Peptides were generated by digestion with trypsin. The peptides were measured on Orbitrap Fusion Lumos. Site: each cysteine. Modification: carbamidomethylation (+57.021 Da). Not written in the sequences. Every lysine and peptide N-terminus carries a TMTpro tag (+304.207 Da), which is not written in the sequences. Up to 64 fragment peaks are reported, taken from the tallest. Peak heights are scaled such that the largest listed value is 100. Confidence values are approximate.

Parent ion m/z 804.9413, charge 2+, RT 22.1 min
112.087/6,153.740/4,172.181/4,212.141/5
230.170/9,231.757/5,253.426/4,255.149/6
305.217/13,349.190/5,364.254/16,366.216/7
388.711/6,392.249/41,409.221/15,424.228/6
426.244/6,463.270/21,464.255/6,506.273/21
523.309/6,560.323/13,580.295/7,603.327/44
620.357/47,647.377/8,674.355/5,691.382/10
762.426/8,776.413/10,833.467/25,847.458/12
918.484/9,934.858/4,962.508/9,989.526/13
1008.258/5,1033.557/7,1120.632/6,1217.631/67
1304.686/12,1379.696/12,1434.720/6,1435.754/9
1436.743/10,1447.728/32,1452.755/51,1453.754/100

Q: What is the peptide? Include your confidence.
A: SPSAEAAAPPPGPR (99%)

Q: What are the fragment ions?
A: 1217.631: y13, 620.357: y6, 603.327: y6-NH3, 392.249: b1, 833.467: y9, 506.273: y5-NH3, 364.254: a1, 409.221: y4-NH3, 305.217: intact tag, 989.526: b8, 847.458: b6, 776.413: b5, 691.382: y7, 962.508: y10, 918.484: b7, 647.377: b4, 762.426: y8, 1033.557: y11, 426.244: y4, 523.309: y5, 255.149: y2-NH3, 112.087: imm R-NH3, 674.355: y7-NH3, 349.190: internal PPPG

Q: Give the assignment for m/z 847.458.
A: The signal at m/z 847.458 corresponds to b6, namely the first 6 residues (SPSAEA), charge 1+.

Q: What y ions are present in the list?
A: y4, y5, y6, y7, y8, y9, y10, y11 and y13.